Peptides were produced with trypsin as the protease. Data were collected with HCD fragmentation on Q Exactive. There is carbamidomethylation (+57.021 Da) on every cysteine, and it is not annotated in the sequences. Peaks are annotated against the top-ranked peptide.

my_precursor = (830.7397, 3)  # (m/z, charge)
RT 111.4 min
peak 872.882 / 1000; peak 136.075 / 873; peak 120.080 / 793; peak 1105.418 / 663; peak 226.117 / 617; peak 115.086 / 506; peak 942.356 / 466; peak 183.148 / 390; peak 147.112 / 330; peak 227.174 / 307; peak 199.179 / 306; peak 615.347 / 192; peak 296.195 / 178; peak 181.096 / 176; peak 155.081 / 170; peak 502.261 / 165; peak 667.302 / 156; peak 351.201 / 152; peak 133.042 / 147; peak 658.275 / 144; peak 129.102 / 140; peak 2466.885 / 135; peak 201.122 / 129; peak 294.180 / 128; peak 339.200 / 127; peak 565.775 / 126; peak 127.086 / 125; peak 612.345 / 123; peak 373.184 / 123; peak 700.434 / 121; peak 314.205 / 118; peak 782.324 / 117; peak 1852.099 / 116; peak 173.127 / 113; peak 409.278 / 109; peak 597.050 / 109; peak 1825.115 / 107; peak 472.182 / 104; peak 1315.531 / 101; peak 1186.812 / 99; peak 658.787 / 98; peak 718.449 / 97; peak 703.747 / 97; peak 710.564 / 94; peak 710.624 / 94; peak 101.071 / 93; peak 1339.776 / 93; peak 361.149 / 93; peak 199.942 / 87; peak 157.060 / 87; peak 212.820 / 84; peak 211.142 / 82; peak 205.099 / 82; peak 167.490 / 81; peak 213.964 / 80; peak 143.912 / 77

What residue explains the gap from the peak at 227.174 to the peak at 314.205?
For a gap of 87.031, the match is serine (S), with residue mass 87.032.

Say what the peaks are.
y15++ (872.882) | Imm-Y (136.075) | Imm-F (120.080) | y9 (1105.418) | int. PQ (226.117) | y8 (942.356) | int. PI-CO (183.148) | y1 (147.112) | b2 (227.174) | a2 (199.179) | b3-H2O (296.195) | int. GP (155.081) | y6 (667.302) | y3 (351.201) | Imm-C(cam) (133.042) | y11++ (658.275) | y1-H2O (129.102) | int. LS (201.122) | y2 (294.180) | int. GP-CO (127.086) | int. PQF (373.184) | b3 (314.205) | y7 (782.324) | int. LS-CO (173.127) | b4-H2O (409.278) | Imm-Q (101.071) | int. PI (211.142)

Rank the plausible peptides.
1. LLSIVGYPQFGPIYCDSNDGFK (confidence 99%)